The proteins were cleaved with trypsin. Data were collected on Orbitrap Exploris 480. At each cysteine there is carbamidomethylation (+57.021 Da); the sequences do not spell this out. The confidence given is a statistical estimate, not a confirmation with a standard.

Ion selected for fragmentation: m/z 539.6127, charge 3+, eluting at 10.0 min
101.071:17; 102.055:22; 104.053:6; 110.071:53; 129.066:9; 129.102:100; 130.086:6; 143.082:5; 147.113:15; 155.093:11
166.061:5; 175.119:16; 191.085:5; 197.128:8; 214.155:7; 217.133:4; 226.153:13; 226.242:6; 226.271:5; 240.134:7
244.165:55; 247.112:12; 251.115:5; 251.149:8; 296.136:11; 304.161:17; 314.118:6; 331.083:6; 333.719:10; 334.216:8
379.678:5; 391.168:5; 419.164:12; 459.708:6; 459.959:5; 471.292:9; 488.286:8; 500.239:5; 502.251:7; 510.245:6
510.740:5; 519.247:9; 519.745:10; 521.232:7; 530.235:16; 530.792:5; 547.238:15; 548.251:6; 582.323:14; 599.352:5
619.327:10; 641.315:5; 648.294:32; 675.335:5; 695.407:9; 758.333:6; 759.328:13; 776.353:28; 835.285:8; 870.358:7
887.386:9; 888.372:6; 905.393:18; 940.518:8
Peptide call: QIKTQIEQTNEER [0.99]
Mods: none | Formula: C66H113N21O26 | Monoisotopic mass: 1615.8166 Da | Observed mass: 1615.816 Da
Interpreted peaks: 101.071: a1, 102.055: immonium E, 175.119: y1, 214.155: a2, 304.161: y2, 379.678: y6-H2O 2+, 471.292: b4, 582.323: b5-NH3, 599.352: b5, 648.294: y5, 695.407: b6-NH3, 759.328: y6-NH3, 776.353: y6, 887.386: y7-H2O, 888.372: y7-NH3, 905.393: y7